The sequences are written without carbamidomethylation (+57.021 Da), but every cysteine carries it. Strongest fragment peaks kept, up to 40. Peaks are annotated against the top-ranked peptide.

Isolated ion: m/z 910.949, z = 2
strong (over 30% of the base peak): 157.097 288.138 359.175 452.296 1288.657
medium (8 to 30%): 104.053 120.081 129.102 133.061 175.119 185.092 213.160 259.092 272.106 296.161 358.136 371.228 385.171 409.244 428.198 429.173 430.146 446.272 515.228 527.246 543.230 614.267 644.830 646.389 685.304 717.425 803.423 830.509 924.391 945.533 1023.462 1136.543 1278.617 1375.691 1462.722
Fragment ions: y1 at 175.119 | y4 at 446.272 | y6 at 646.389 | y7 at 717.425 | y8 at 830.509 | y9 at 945.533 | y12 at 1288.657 | y12++ at 644.830 | y13 at 1375.691 | y14 at 1462.722 | b1 at 157.097 | b2 at 288.138 | b3 at 359.175 | b4-H2O at 428.198 | b5-H2O at 515.228 | a1 at 129.102 | internal SP at 185.092 | internal VSAL at 371.228 | imm M at 104.053
Candidate peptides: {"[+43.0058]-IMASSPDMDLATVSALR": "99%"}
Modified residues: carbamylation on the N-terminus
Molecular formula: C75H129N21O27S2
Calculated monoisotopic mass: 1819.8808 Da
Protein match: Pyrroline-5-carboxylate reductase 1, mitochondrial (PYCR1, P32322)
Organism: Homo sapiens
Neutral mass: 1819.883 Da

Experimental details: The material is from Homo sapiens. Digest: trypsin. Dissociation method: HCD.